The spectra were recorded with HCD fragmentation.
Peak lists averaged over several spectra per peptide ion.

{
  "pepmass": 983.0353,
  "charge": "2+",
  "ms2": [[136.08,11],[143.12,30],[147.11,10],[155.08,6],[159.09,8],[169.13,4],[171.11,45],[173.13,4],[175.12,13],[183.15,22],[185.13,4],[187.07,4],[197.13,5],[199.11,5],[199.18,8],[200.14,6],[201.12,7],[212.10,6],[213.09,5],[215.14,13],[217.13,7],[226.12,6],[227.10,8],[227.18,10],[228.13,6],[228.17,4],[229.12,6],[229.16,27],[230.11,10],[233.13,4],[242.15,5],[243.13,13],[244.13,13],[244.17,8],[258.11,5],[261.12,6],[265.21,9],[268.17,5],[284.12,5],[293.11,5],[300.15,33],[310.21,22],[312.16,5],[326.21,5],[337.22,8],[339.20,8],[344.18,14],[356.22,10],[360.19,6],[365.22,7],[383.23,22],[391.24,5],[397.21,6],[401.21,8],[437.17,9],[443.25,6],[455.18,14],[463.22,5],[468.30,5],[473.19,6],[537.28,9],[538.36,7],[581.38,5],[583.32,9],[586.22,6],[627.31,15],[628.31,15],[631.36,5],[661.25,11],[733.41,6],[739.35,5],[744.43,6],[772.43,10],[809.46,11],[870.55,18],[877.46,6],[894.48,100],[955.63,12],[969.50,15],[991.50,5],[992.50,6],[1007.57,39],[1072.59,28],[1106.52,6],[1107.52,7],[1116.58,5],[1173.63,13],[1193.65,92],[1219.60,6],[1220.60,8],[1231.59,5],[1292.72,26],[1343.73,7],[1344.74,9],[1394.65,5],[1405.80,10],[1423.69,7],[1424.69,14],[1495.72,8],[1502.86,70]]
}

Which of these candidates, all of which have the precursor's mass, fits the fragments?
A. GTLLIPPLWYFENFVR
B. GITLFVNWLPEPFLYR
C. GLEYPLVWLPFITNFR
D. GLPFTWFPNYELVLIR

GLEYPLVWLPFITNFR, choice C.

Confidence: almost certain
Matched peaks: {"136.08": "imm Y", "143.12": "a2", "159.09": "imm W", "171.11": "b2", "175.12": "y1", "197.13": "internal IT-H2O", "215.14": "internal IT", "233.13": "internal YP-CO", "243.13": "internal LE", "261.12": "internal YP", "293.11": "internal EY", "300.15": "b3", "310.21": "internal PLV", "463.22": "b4", "537.28": "y4", "744.43": "a7", "772.43": "b7", "877.46": "y7-NH3", "894.48": "y7", "1007.57": "y8", "1193.65": "y9", "1292.72": "y10", "1405.80": "y11", "1502.86": "y12"}